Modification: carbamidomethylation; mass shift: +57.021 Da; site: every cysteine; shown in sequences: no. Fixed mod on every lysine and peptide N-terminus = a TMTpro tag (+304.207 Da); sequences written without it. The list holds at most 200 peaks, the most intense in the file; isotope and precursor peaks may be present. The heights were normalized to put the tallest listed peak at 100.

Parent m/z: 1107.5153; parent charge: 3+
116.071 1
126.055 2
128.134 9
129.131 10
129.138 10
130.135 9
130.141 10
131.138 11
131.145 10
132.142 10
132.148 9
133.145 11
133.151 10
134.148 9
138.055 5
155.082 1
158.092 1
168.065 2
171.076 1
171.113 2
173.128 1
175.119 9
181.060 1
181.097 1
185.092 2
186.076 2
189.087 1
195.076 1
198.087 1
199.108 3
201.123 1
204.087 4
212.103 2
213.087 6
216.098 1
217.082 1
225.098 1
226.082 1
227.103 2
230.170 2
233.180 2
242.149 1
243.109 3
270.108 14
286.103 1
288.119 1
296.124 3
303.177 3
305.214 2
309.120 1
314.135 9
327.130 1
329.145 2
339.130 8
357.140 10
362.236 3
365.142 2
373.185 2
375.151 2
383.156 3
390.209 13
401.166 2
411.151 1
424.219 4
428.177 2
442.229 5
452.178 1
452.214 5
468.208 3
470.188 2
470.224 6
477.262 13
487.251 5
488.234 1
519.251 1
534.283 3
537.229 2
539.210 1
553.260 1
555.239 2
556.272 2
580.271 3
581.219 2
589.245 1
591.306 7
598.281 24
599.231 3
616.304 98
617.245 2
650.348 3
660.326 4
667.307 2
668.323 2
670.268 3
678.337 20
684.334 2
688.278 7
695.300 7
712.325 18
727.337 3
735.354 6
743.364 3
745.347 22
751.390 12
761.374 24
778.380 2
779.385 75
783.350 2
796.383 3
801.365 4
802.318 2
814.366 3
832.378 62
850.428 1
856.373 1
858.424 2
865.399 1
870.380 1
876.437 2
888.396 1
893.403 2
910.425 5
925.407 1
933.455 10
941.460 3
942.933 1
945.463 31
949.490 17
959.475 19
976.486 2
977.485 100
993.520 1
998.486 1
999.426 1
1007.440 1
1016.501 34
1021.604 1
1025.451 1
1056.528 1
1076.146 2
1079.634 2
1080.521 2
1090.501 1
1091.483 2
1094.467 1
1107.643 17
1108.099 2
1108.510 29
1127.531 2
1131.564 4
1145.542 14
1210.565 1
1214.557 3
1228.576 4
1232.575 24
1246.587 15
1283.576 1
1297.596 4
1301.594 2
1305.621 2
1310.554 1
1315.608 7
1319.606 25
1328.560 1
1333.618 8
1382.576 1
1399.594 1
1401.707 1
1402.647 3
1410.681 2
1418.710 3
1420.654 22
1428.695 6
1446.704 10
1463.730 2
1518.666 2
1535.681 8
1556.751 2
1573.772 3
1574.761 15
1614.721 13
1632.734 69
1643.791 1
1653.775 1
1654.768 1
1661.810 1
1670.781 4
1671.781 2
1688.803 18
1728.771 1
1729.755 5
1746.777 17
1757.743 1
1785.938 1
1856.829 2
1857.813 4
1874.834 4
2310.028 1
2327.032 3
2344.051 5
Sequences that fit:
1. GDGGSTPTPGDSLQNPDTSSEALSEPESQR | 99%
Modifications: only the fixed ones
Elemental formula: C128[13C]7H215N37[15N]2O58
Calculated mass: 3319.5249 Da
Precursor error: -0.2 ppm
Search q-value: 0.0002
From protein: Mitoguardin 2 (Miga2, A6JTY1)
Residues: 201-230
What each peak is: [(175.119, "y1"), (303.177, "y2"), (390.209, "y3"), (519.251, "y4"), (616.304, "y5"), (745.347, "y6"), (832.378, "y7"), (945.463, "y8"), (1016.501, "y9"), (1145.542, "y10"), (1232.575, "y11"), (1319.606, "y12"), (1420.654, "y13"), (1535.681, "y14"), (1632.734, "y15"), (1746.777, "y16"), (1874.834, "y17"), (2344.051, "y22"), (362.236, "b1"), (477.262, "b2"), (534.283, "b3"), (591.306, "b4"), (678.337, "b5"), (779.385, "b6"), (876.437, "b7"), (977.485, "b8"), (1131.564, "b10"), (1246.587, "b11"), (1333.618, "b12"), (1446.704, "b13"), (1574.761, "b14"), (1688.803, "b15"), (158.092, "y1-NH3"), (373.185, "y3-NH3"), (727.337, "y6-H2O"), (814.366, "y7-H2O"), (998.486, "y9-H2O"), (1127.531, "y10-H2O"), (1214.557, "y11-H2O"), (1301.594, "y12-H2O"), (1402.647, "y13-H2O"), (1518.666, "y14-NH3"), (1614.721, "y15-H2O"), (1728.771, "y16-H2O"), (1729.755, "y16-NH3"), (1856.829, "y17-H2O"), (1857.813, "y17-NH3"), (2327.032, "y22-NH3"), (660.326, "b5-H2O"), (761.374, "b6-H2O"), (858.424, "b7-H2O"), (959.475, "b8-H2O"), (1056.528, "b9-H2O"), (1228.576, "b11-H2O"), (1315.608, "b12-H2O"), (1428.695, "b13-H2O"), (1556.751, "b14-H2O"), (1670.781, "b15-H2O"), (751.390, "a6"), (949.490, "a8"), (1305.621, "a12"), (1418.710, "a13"), (155.082, "int PG"), (171.076, "int ST-H2O"), (171.113, "int TP-CO"), (173.128, "int SL-CO"), (181.097, "int TP-H2O"), (185.092, "int PD-CO"), (189.087, "int ST"), (198.087, "int SQ-H2O"), (199.108, "int TP"), (201.123, "int SL"), (212.103, "int NP"), (213.087, "int PD"), (216.098, "int SQ"), (217.082, "int DT"), (227.103, "int EP"), (242.149, "int LQ"), (243.109, "int QN"), (270.108, "int PGD"), (288.119, "int SEA"), (296.124, "int PDT-H2O"), (314.135, "int PDT"), (327.130, "int NPD"), (357.140, "int PGDS"), (375.151, "int SSEA"), (401.166, "int PDTS"), (428.177, "int NPDT"), (468.208, "int PTPGD"), (470.224, "int PGDSL"), (555.239, "int PTPGDS"), (598.281, "int PGDSLQ"), (617.245, "int PDTSSE"), (305.214, "tag ion"), (128.134, "tag reporter"), (129.131, "tag reporter"), (129.138, "tag reporter"), (130.135, "tag reporter"), (130.141, "tag reporter"), (131.138, "tag reporter"), (131.145, "tag reporter"), (132.142, "tag reporter"), (132.148, "tag reporter"), (133.145, "tag reporter"), (133.151, "tag reporter"), (134.148, "tag reporter"), (1671.781, "b15-H2O isotope")]

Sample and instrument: Source species: Rattus norvegicus. The digestion used trypsin. Instrument | Q Exactive HF.